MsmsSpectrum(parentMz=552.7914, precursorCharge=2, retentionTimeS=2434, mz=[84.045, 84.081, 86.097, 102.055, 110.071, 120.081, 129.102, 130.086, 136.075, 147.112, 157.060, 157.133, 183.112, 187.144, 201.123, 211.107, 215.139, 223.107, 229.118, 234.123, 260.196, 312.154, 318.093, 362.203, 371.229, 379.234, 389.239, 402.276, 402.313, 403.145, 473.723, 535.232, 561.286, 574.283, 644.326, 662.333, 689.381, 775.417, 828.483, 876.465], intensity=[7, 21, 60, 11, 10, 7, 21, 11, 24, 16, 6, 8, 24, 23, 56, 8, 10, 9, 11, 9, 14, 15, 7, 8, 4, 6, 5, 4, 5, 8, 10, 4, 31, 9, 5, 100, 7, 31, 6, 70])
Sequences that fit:
* EVTLTGDELK [confident, 99%]
PTMs: none
Molecular formula: C47H81N11O19
Calculated mass: 1103.5710 Da
Mass error: -2.5 ppm
Share of listed intensity explained: 77%
Backbone bonds with an ion: 7 of 9
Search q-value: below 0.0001
Protein match: Alpha-mannosidase (A0A3Q0KLW3)
Residues: 1076-1085
Stretches of unproven order: E1-V2, G6-D7
Fragment annotation: [(84.045, "immonium E-H2O"), (84.081, "immonium K-NH3"), (86.097, "immonium L/I"), (102.055, "a1"), (129.102, "y1-H2O"), (130.086, "y1-NH3"), (147.112, "y1"), (187.144, "internal-TL-CO"), (201.123, "a2"), (211.107, "b2-H2O"), (215.139, "internal-TL"), (229.118, "b2"), (260.196, "y2"), (312.154, "b3-H2O"), (371.229, "y3-H2O"), (389.239, "y3"), (403.145, "internal-TGDE"), (561.286, "y5"), (644.326, "y6-H2O"), (662.333, "y6"), (775.417, "y7"), (876.465, "y8")]

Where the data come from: The sample derives from Schistosoma mansoni. Proteins were proteolysed with trypsin. Instrument | Q Exactive HF.